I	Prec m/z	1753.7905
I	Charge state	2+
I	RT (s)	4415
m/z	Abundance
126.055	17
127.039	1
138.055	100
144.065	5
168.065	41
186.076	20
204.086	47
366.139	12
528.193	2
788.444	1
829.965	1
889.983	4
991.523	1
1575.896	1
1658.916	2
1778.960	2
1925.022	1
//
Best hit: not identified
Neutral mass: 3505.566 Da

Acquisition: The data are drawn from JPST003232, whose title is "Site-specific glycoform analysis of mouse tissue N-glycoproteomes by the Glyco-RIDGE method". Taxon: Mus musculus. Sample conditions: material: pancreas. Protein cleavage by trypsin. The mass spectrometer used for acquisition was LTQ Orbitrap Velos.